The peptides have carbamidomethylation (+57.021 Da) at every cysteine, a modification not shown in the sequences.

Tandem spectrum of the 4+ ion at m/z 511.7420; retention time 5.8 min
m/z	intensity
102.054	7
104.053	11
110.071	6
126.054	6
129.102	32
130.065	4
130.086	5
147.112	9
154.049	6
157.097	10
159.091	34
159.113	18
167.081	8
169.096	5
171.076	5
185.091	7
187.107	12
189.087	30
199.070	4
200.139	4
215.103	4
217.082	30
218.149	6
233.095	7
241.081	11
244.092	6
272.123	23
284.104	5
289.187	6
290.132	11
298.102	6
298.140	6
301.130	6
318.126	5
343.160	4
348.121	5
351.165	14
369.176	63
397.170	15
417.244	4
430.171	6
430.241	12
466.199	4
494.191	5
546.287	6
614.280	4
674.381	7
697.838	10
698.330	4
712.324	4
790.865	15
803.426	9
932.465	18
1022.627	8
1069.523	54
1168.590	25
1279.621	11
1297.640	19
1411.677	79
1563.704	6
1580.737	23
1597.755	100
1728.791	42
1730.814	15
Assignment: VSEMWNEVHEEKEQAAK, secure
Molecular formula: C87H134N24O31S
Calculated mass: 2042.9368 Da
Explained intensity: 72%
Backbone bonds with an ion: 15 of 16
Residues the ladder does not order: V1-S2
Labelled peaks: [(102.054, "E immonium"), (104.053, "M immonium"), (110.071, "H immonium"), (129.102, "y1-H2O"), (130.086, "y1-NH3"), (147.112, "y1"), (159.091, "W immonium"), (159.113, "a2"), (169.096, "b2-H2O"), (187.107, "b2"), (189.087, "internal SE-CO"), (199.070, "internal SE-H2O"), (200.139, "y2-H2O"), (217.082, "internal SE"), (218.149, "y2"), (244.092, "internal NE"), (289.187, "y3"), (290.132, "internal MW-CO"), (298.140, "b3-H2O"), (301.130, "internal WN"), (318.126, "internal MW"), (343.160, "internal NEV"), (348.121, "internal SEM"), (417.244, "y4"), (430.171, "internal WNE"), (546.287, "y5"), (674.381, "y6"), (790.865, "y13-NH3^2"), (803.426, "y7"), (932.465, "y8"), (1069.523, "y9"), (1168.590, "y10"), (1279.621, "y11-H2O"), (1297.640, "y11"), (1411.677, "y12"), (1580.737, "y13-NH3"), (1597.755, "y13"), (1728.791, "y14")]

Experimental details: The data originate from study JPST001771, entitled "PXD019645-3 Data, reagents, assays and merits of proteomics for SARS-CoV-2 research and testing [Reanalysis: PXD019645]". Experimental condition: material: cells. Digestion of the proteins employed trypsin. The data come from Orbitrap Fusion Lumos.